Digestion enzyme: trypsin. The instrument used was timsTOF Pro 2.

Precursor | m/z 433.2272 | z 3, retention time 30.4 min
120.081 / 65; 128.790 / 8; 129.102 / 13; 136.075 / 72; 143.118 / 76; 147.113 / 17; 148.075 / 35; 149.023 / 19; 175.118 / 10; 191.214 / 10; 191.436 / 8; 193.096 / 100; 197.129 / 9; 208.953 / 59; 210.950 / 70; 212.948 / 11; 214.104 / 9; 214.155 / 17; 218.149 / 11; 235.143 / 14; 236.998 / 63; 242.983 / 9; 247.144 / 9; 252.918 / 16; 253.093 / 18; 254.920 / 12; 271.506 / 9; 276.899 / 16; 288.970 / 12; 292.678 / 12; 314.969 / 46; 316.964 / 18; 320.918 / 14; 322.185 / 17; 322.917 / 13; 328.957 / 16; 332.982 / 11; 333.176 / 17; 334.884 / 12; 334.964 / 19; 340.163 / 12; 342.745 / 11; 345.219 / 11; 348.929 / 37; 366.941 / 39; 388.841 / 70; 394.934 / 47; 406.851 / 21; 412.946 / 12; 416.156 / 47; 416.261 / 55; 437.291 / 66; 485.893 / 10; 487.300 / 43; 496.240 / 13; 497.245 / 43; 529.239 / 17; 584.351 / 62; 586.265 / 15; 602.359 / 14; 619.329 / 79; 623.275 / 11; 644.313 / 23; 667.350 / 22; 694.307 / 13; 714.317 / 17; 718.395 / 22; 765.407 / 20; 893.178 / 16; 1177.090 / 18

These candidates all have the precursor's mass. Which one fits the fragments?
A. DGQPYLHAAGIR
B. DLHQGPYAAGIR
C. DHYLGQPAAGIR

Answer: C
Totals of matched b and y ions: 4 for A, 4 for B and 10 for C.

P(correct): 0.99
Matched peaks: 136.075 imm(Y), 175.118 y1, 253.093 b2, 292.678 y6²⁺, 416.156 b3, 416.261 y4, 487.300 y5, 529.239 b4, 584.351 y6, 586.265 b5, 714.317 b6